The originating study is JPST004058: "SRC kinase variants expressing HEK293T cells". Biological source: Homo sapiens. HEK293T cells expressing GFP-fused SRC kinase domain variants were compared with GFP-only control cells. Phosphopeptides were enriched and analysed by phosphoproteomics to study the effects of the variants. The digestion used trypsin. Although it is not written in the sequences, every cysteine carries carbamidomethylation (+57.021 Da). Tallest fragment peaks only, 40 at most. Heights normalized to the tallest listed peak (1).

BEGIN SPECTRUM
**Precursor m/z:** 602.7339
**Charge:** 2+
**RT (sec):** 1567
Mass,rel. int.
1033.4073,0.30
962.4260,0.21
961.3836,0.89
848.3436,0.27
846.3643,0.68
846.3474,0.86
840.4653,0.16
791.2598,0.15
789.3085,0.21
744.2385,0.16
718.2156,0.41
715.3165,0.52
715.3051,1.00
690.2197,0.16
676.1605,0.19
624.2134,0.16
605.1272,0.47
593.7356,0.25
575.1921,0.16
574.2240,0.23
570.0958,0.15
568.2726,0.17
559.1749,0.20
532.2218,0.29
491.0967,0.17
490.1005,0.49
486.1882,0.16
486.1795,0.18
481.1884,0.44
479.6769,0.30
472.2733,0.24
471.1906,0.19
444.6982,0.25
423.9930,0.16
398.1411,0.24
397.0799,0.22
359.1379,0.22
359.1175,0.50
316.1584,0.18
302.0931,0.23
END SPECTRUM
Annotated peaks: 472.2733 (y4) | 715.3051 (y5 +Y[+79.9663]) | 846.3474 (y6 +M) | 961.3836 (y7 +D) | 481.1884 (y7(2+)) | 574.2240 (y9(2+) +DA) | 359.1175 (b4) | 593.7356 (parent-H2O(2+)) | 490.1005 (int(DMY[+79.9663])) | 605.1272 (int(DMY[+79.9663]D))
Hits:
* GDADMY[+79.9663]DLPK: 0.99
Modifications: phosphorylation on Y6; Molecular formula: C48H74N11O21PS; Precursor error: +1.1 ppm; Share of listed intensity explained: 43%; Backbone bonds with an ion: 5 of 9; Protein: Emerin (EMD, P50402); Species: Homo sapiens; Neutral mass: 1203.453 Da; Order not fixed by the main ion series: D2-A3, D7-K10